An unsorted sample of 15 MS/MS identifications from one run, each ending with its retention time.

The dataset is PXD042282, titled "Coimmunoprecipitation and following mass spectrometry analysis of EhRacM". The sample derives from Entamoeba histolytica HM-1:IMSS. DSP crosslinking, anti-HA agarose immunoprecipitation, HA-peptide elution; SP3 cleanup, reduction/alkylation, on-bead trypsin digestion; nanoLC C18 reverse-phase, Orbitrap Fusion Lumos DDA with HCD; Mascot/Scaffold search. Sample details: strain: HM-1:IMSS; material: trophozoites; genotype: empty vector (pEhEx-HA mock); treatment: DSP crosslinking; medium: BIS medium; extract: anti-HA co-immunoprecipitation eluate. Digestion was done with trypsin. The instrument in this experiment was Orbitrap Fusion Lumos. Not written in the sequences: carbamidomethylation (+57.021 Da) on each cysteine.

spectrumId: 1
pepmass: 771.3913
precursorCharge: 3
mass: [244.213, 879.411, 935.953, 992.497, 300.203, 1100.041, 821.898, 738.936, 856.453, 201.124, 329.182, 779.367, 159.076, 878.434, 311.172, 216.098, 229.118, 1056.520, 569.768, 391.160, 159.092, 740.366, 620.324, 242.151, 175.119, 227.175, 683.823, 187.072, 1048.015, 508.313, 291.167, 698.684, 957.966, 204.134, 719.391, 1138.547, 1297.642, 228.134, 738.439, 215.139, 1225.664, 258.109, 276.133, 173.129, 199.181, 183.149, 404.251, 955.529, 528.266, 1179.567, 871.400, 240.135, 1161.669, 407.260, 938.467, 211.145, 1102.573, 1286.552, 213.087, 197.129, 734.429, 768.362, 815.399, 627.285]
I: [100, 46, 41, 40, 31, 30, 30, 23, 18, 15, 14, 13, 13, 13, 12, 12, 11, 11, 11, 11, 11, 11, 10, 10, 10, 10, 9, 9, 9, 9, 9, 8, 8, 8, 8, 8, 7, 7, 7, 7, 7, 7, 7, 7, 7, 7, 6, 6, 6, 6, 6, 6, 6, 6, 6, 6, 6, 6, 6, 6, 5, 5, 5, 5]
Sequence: ISQLIDYLIDREIEECFR - secure, 99%
Annotation: a2 at 173.129, y1 at 175.119, b2 at 201.124, b3-H2O at 311.172, b3 at 329.182, y8++ at 569.768, y9++ at 627.285, y10++ at 683.823, y11++ at 740.366, y12++ at 821.898, y13++ at 879.411, y14++ at 935.953, y15++ at 992.497, y16-NH3++ at 1048.015, y16++ at 1056.520, y17++ at 1100.041
Recorded at 87.2 min

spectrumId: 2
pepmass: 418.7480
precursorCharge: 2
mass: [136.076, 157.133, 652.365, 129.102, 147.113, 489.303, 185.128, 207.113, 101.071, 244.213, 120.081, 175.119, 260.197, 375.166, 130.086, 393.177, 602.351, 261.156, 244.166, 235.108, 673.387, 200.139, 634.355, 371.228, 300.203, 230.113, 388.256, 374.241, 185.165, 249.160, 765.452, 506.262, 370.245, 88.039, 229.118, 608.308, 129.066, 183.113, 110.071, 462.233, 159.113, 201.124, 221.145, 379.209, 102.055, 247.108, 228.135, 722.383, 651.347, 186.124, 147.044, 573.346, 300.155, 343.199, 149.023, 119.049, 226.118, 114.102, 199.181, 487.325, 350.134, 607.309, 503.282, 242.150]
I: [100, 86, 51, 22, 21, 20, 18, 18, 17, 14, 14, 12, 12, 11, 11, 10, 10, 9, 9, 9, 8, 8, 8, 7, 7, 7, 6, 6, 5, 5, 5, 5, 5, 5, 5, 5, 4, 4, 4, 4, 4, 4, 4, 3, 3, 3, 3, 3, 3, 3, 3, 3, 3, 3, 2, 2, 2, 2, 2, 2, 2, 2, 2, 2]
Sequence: ALYTQLK - secure, 99%
Annotation: immonium Q at 101.071, y1-H2O at 129.102, y1-NH3 at 130.086, immonium Y at 136.076, y1 at 147.113, a2 at 157.133, b2 at 185.128, int(TQ) at 230.113, int(QL) at 242.150, y2 at 260.197, int(TQL) at 343.199, y3-H2O at 370.245, y3-NH3 at 371.228, int(YTQ-H2O) at 375.166, y3 at 388.256, int(YTQ) at 393.177, y4 at 489.303, int(LYTQ) at 506.262, y5-H2O at 634.355, y5 at 652.365, y6 at 765.452
Looks chimeric with: YADILNK (2+, m/z 418.73): b2 at 235.108, y2 at 261.156, b3 at 350.134, y3 at 374.241, y4 at 487.325, y5 at 602.351, y6 at 673.387
Recorded at 41.6 min

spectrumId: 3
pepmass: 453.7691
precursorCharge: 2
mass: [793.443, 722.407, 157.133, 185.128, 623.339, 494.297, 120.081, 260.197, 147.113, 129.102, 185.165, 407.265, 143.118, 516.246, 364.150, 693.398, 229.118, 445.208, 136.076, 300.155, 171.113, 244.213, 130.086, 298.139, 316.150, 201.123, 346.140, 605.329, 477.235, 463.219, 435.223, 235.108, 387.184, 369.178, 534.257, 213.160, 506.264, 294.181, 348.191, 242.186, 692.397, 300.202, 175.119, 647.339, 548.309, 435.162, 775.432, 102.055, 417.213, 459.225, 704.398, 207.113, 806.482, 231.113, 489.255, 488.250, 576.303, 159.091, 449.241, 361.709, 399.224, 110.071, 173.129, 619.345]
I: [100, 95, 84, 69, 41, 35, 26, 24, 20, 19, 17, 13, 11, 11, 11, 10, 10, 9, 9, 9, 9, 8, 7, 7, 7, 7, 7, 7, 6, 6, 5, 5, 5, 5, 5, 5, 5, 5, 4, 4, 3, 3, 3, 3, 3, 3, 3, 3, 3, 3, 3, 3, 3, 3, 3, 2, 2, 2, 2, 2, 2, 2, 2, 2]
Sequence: IAVESFLK - secure, 99%
Annotation: immonium E at 102.055, immonium F at 120.081, y1-H2O at 129.102, y1-NH3 at 130.086, int(AV-CO) at 143.118, y1 at 147.113, a2 at 157.133, int(AV) at 171.113, b2 at 185.128, int(VE-CO) at 201.123, int(SF-CO) at 207.113, int(VE) at 229.118, int(SF) at 235.108, y2-H2O at 242.186, y2 at 260.197, int(VES-H2O) at 298.139, int(AVE) at 300.155, int(VES) at 316.150, int(ESF-H2O) at 346.140, int(SFL) at 348.191, y6++ at 361.709, int(ESF) at 364.150, y3 at 407.265, int(VESF) at 463.219, int(ESFL) at 477.235, y4 at 494.297, y5-H2O at 605.329, a6 at 619.345, y5 at 623.339, b6 at 647.339, y6-H2O at 704.398, y6 at 722.407, y7-H2O at 775.432, y7 at 793.443
Recorded at 63.0 min

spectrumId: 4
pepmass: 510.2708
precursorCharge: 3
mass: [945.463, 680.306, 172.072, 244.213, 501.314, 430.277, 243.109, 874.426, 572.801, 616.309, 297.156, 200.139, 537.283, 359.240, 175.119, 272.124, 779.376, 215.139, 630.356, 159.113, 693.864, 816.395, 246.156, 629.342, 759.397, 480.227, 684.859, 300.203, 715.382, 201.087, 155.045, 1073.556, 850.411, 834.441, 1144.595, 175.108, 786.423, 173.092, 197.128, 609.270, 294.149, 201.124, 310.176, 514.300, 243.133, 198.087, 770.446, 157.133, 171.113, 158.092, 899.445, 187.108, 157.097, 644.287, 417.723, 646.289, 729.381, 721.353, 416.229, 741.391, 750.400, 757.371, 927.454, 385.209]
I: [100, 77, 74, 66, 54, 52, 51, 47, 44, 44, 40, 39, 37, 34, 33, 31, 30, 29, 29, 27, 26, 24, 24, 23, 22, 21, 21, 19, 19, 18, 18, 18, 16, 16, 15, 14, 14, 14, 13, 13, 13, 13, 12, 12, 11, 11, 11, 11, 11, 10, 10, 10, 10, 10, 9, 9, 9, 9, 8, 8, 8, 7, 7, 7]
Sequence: AAEIAKADEEAAIAR - secure, 99%
Annotation: y1-NH3 at 158.092, int(AE-CO) at 173.092, y1 at 175.119, int(AK) at 200.139, int(AE) at 201.087, int(EI-CO) at 215.139, int(EI) at 243.133, y2 at 246.156, b3 at 272.124, y3 at 359.240, b4 at 385.209, y4 at 430.277, y5 at 501.314, y10++ at 537.283, y11++ at 572.801, y12++ at 629.342, y6 at 630.356, y13-H2O++ at 684.859, y13++ at 693.864, y14++ at 729.381, y7-H2O at 741.391, y7 at 759.397, y8 at 874.426, b9 at 899.445, y9-H2O at 927.454, y9 at 945.463, y10 at 1073.556, y11 at 1144.595
Looks chimeric with: GNAVAEWM[+15.9949]K (2+, m/z 511.24): b2 at 172.072, b3 at 243.109, y2 at 294.149, y3 at 480.227, y4 at 609.270, y5 at 680.306, y6 at 779.376, y7 at 850.411
Recorded at 39.7 min

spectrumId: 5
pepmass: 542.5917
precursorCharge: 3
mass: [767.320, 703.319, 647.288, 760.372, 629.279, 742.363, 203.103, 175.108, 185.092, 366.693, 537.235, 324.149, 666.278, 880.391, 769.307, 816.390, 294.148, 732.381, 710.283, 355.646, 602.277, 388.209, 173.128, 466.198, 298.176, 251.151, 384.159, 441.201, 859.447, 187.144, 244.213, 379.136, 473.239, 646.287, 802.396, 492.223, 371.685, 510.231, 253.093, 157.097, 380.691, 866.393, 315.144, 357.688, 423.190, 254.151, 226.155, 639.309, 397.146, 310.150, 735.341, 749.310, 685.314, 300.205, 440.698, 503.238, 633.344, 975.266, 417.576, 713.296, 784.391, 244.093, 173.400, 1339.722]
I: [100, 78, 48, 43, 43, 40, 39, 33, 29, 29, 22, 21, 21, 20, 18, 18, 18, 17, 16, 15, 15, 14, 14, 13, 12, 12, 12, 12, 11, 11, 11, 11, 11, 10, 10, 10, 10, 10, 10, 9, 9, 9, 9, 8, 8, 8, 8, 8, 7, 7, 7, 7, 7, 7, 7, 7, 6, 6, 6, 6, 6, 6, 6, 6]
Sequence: IHHDGSLVTENEM[+15.9949]K - secure, 99%
Annotation: int(EN) at 244.093, b2 at 251.151, int(HD) at 253.093, y2 at 294.148, b6-H2O++ at 315.144, b6++ at 324.149, b7-H2O++ at 371.685, b7++ at 380.691, b3 at 388.209, int(HDGS) at 397.146, y3 at 423.190, y4-CH4SO at 473.239, b4 at 503.238, y4 at 537.235, y5-CH4SO at 602.277, b6-H2O at 629.279, b6 at 647.288, y5 at 666.278, a7 at 732.381, b7-H2O at 742.363, y6-H2O at 749.310, b7 at 760.372, y6 at 767.320, y7-CH4SO at 802.396, b8 at 859.447, y7 at 866.393
Recorded at 25.3 min

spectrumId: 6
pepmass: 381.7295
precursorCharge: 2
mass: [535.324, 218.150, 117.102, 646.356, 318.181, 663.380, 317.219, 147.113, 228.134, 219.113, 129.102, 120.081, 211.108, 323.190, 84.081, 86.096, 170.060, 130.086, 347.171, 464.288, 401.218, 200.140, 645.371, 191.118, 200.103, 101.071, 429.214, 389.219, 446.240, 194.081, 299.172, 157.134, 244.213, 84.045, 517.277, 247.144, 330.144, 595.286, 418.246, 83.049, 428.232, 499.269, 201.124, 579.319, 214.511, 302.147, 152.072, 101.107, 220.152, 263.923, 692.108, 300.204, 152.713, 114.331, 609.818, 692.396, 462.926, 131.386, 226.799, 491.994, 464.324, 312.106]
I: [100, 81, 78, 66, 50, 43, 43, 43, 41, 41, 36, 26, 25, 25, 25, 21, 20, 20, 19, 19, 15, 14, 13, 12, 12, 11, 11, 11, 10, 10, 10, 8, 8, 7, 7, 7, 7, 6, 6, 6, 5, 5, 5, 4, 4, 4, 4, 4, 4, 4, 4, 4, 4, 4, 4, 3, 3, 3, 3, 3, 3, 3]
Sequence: VQAFVAK - secure, 99%
Annotation: immonium Q-NH3 at 84.045, immonium K-NH3 at 84.081, immonium Q at 101.071, immonium K at 101.107, immonium F at 120.081, y1-H2O at 129.102, y1-NH3 at 130.086, y1 at 147.113, int(AF-CO) at 191.118, int(QA) at 200.103, a2 at 200.140, y2-NH3 at 201.124, b2-NH3 at 211.108, y2 at 218.150, int(AF) at 219.113, b2 at 228.134, int(FV) at 247.144, b3 at 299.172, y3 at 317.219, int(AFV) at 318.181, int(QAF) at 347.171, int(AFVA) at 389.219, a4 at 418.246, b4-H2O at 428.232, b4-NH3 at 429.214, b4 at 446.240, y4 at 464.288, y5 at 535.324, y6-NH3 at 646.356, y6 at 663.380
Recorded at 32.3 min

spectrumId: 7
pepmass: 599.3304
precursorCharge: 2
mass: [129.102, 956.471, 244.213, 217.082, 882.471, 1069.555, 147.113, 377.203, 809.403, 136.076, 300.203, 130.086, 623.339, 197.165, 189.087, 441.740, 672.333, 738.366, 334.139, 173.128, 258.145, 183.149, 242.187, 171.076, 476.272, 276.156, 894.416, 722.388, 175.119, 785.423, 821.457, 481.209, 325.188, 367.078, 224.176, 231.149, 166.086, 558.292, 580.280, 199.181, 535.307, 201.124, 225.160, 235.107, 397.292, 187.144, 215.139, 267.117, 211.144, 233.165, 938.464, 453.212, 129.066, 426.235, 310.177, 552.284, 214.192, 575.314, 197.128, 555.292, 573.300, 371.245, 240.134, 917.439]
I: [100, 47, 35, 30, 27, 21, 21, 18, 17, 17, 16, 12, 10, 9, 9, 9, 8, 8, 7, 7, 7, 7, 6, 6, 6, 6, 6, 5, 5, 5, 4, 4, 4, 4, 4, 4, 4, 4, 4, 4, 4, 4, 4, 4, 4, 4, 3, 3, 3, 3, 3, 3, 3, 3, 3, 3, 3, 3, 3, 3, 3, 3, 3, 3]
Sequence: KLFADFVTEK - secure, 99%
Annotation: y1-H2O at 129.102, y1-NH3 at 130.086, y1 at 147.113, a2 at 214.192, b2-H2O at 224.176, b2-NH3 at 225.160, b2 at 242.187, y2-H2O at 258.145, y2 at 276.156, int(FAD) at 334.139, b3-H2O at 371.245, y3 at 377.203, y4 at 476.272, int(FADF) at 481.209, b5-NH3 at 558.292, b5 at 575.314, y5 at 623.339, b6 at 722.388, y6 at 738.366, y7 at 809.403, b7 at 821.457, y8-H2O at 938.464, y8 at 956.471, y9 at 1069.555
Recorded at 57.9 min

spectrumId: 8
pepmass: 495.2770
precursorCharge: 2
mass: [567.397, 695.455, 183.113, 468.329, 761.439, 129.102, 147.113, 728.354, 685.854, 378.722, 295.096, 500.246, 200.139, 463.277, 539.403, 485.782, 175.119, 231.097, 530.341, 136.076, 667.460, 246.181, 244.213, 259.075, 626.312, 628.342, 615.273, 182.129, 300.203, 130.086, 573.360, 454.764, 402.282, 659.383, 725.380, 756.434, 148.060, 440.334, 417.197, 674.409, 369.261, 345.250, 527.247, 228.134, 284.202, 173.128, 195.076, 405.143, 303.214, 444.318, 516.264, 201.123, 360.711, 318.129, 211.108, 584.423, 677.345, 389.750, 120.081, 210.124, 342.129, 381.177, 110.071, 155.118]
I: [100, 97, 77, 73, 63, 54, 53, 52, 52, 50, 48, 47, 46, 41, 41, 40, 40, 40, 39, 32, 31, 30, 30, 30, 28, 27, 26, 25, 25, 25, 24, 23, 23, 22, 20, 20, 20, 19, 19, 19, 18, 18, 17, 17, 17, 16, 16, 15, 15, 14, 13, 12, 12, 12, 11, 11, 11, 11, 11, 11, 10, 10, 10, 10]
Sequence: RVIVVQM[+15.9949]E - secure, 99%
Annotation: y1 at 148.060, y2-CH4SO at 231.097, b5++ at 284.202, y2 at 295.096, b3 at 369.261, y3-H2O at 405.143, a4 at 440.334, prec-CH4SO++ at 463.277, b4 at 468.329, a5 at 539.403, b5 at 567.397, a6 at 667.460, b6 at 695.455
Recorded at 35.3 min

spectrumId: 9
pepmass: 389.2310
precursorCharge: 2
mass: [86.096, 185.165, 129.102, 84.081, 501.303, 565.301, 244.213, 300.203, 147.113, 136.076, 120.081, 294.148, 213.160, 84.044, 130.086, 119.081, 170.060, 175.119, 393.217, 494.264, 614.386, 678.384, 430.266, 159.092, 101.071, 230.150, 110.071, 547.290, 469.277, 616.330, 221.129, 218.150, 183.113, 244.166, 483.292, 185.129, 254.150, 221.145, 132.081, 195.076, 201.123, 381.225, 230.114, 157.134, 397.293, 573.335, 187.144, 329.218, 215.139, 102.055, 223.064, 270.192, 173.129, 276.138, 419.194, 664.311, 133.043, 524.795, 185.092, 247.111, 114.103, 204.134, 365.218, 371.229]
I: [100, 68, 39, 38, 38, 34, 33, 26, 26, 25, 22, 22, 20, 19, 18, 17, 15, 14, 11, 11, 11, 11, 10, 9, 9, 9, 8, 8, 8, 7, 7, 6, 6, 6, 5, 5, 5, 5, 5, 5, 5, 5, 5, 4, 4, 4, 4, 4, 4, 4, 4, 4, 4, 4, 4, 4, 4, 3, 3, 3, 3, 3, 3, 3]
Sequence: VLATVM[+15.9949]K - secure, 99%
Annotation: immonium K-NH3 at 84.081, immonium L/I at 86.096, y1-H2O at 129.102, y1-NH3 at 130.086, y1 at 147.113, a2 at 185.165, b2 at 213.160, y2-CH4SO at 230.150, y2-H2O at 276.138, y2 at 294.148, y3-CH4SO at 329.218, y3 at 393.217, int(ATVM[+15.9949]) at 419.194, y4-CH4SO at 430.266, y4 at 494.264, y5-CH4SO at 501.303, y5-H2O at 547.290, y5 at 565.301, y6-CH4SO at 614.386, y6 at 678.384
Recorded at 26.7 min

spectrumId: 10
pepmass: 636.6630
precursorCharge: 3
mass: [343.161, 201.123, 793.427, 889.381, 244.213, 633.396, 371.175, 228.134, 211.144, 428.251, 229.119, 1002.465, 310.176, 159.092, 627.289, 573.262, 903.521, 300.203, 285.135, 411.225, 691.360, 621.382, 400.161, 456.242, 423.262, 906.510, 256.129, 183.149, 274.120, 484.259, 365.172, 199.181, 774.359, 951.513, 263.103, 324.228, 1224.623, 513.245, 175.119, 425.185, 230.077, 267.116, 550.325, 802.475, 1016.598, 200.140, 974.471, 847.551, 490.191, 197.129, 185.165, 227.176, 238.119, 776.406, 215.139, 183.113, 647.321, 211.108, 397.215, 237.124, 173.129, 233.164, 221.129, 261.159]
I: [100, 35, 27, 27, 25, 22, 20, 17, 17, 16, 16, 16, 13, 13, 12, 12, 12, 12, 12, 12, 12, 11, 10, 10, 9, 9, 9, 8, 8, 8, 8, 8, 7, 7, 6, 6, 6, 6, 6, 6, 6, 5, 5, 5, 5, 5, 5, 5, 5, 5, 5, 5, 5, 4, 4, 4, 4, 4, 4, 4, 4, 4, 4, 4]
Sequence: FHDLNFDLICPLIYK - secure, 99%
Annotation: b2 at 285.135, y2 at 310.176, int(PLI) at 324.228, int(DLN) at 343.161, int(ICP) at 371.175, y6++ at 397.215, b3 at 400.161, y3 at 423.262, int(LICP) at 484.259, b4 at 513.245, b5 at 627.289, y5 at 633.396, b6 at 774.359, y6-NH3 at 776.406, y6 at 793.427, b7 at 889.381, y7 at 906.510, a8 at 974.471, b8 at 1002.465
Recorded at 83.1 min

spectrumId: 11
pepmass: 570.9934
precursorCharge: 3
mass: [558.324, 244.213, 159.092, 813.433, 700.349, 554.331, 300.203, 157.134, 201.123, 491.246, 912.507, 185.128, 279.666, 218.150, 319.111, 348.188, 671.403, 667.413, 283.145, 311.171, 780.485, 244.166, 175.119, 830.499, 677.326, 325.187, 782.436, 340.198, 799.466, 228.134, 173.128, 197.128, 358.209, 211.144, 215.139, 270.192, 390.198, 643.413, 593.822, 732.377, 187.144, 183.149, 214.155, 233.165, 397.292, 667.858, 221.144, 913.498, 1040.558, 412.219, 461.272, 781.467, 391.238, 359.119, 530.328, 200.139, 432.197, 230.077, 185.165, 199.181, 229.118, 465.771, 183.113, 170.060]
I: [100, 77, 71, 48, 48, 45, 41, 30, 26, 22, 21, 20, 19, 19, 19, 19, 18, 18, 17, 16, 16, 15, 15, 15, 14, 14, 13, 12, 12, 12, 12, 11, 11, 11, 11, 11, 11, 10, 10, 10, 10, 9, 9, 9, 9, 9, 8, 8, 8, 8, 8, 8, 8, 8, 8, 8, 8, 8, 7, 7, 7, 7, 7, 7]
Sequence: KLDDIDLVQIPLNSK - secure, 99%
Annotation: y5++ at 279.666, int(PLN) at 325.187, y3 at 348.188, int(PLNS) at 412.219, y4 at 461.272, y5 at 558.324, y6 at 671.403, b6 at 700.349, y7-NH3 at 782.436, y7 at 799.466, b7 at 813.433, b8 at 912.507, b9 at 1040.558
Recorded at 69.4 min

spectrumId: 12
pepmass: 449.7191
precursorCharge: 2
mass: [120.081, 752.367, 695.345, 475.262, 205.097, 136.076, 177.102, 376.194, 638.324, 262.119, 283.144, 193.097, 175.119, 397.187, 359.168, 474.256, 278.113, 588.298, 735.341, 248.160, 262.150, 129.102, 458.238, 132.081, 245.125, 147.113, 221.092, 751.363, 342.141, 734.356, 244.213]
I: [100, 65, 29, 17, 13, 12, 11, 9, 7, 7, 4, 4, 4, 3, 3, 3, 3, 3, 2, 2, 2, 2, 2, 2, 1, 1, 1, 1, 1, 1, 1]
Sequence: FYNPETK - secure, 99%
Annotation: immonium F at 120.081, y1-H2O at 129.102, immonium Y at 136.076, y1 at 147.113, y2 at 248.160, int(YN) at 278.113, a2 at 283.144, a3 at 397.187, y4 at 474.256, y5 at 588.298, y6 at 751.363
Recorded at 34.3 min

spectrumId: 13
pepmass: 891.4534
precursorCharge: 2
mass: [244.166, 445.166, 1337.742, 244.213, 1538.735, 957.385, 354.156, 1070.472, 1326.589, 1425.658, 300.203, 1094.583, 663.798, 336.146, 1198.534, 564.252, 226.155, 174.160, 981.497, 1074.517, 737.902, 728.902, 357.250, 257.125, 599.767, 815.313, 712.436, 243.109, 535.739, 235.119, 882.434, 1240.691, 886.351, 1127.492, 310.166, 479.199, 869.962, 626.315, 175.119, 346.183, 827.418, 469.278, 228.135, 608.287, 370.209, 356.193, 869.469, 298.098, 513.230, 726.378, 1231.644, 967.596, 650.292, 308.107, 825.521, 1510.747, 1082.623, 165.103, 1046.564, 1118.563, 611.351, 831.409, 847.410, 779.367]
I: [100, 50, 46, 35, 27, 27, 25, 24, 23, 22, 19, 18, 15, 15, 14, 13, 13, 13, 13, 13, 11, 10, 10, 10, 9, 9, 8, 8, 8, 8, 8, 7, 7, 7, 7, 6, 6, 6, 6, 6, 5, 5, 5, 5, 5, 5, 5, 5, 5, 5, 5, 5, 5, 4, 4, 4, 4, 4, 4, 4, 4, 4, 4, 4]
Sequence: FCHPSADAAIGAQVIPK - secure, 99%
Annotation: y2-H2O at 226.155, int(QV) at 228.135, int(HP) at 235.119, y2 at 244.166, int(GAQ) at 257.125, int(CH) at 298.098, b2 at 308.107, int(GAQV) at 356.193, y3 at 357.250, int(IGAQ) at 370.209, b3 at 445.166, b9++ at 479.199, int(PSADAA) at 513.230, b10++ at 535.739, b11++ at 564.252, b12++ at 599.767, b13++ at 663.798, y7 at 712.436, y15-H2O++ at 728.902, y15++ at 737.902, b7 at 815.313, y8 at 825.521, b8 at 886.351, b9 at 957.385, y10 at 967.596, b10 at 1070.472, y11 at 1082.623, b11 at 1127.492, b12 at 1198.534, y13 at 1240.691, b13 at 1326.589, y14 at 1337.742, b14 at 1425.658, a15 at 1510.747, b15 at 1538.735
Recorded at 54.2 min

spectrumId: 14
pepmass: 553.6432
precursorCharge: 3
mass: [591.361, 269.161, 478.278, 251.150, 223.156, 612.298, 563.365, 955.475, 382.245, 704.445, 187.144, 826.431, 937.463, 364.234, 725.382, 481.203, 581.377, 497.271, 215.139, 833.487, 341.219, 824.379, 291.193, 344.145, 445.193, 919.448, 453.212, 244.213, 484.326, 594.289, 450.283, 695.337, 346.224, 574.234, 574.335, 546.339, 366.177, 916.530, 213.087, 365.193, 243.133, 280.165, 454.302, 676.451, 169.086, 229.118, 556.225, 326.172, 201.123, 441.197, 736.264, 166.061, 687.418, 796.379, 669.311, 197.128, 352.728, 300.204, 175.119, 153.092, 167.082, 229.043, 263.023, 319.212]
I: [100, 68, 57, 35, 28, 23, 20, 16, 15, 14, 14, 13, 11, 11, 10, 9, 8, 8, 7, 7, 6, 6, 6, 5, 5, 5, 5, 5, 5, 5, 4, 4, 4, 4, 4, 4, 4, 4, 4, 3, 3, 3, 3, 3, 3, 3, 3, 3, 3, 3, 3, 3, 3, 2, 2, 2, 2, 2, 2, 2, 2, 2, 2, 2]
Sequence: HILNLLETLDDIHL - secure, 99%
Annotation: int(TL-CO) at 187.144, int(TL-H2O) at 197.128, int(LD-CO) at 201.123, int(TL) at 215.139, a2 at 223.156, int(LD) at 229.118, int(LE) at 243.133, b2 at 251.150, y2 at 269.161, int(ILN) at 341.219, int(LDD) at 344.145, b3-H2O at 346.224, b6++ at 352.728, b3 at 364.234, int(DIH) at 366.177, y3 at 382.245, int(TLDD) at 445.193, a4 at 450.283, int(ILNL) at 454.302, b4 at 478.278, int(DDIH) at 481.203, y4 at 497.271, a5 at 563.365, b5-NH3 at 574.335, b5 at 591.361, y5-H2O at 594.289, y5 at 612.298, a6 at 676.451, b6-NH3 at 687.418, b6 at 704.445, y6 at 725.382, y7 at 826.431, b7 at 833.487, b8-H2O at 916.530, y8-H2O at 937.463, y8 at 955.475
Recorded at 89.9 min

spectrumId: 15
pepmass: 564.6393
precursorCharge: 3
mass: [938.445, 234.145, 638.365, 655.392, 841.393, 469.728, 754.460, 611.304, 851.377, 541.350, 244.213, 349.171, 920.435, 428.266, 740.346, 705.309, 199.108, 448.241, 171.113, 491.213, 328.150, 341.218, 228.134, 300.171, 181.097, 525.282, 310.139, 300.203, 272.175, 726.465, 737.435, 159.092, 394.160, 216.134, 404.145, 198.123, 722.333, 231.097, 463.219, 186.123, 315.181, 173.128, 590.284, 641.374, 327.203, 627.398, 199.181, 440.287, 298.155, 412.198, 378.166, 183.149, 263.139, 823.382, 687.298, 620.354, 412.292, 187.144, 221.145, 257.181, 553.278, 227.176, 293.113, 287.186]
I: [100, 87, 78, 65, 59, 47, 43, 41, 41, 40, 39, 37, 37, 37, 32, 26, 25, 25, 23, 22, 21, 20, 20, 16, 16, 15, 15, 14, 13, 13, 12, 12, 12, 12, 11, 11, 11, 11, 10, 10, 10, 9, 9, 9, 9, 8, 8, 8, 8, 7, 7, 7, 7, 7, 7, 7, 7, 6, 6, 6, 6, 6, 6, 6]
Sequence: KWIINVPTEYVDSK - secure, 99%
Annotation: immonium W at 159.092, int(PT-CO) at 171.113, int(PT-H2O) at 181.097, int(PT) at 199.108, int(II-CO) at 199.181, y2-H2O at 216.134, int(II) at 227.176, int(IN) at 228.134, int(TE) at 231.097, y2 at 234.145, int(YV) at 263.139, int(WI-CO) at 272.175, a2 at 287.186, int(EY) at 293.113, b2-NH3 at 298.155, int(WI) at 300.171, int(PTE-H2O) at 310.139, b2 at 315.181, int(INV) at 327.203, int(PTE) at 328.150, int(IIN) at 341.218, y3 at 349.171, int(YVD) at 378.166, int(TEY) at 394.160, y7-H2O++ at 412.198, b3 at 428.266, int(IINV) at 440.287, y4 at 448.241, y8++ at 469.728, int(PTEY) at 491.213, b4 at 541.350, int(PTEYV) at 590.284, y5 at 611.304, a5 at 627.398, b5-NH3 at 638.365, b5 at 655.392, int(PTEYVD) at 705.309, y6-H2O at 722.333, a6 at 726.465, b6-NH3 at 737.435, y6 at 740.346, b6 at 754.460, y7-H2O at 823.382, y7 at 841.393, y8-H2O at 920.435, y8 at 938.445
Recorded at 67.0 min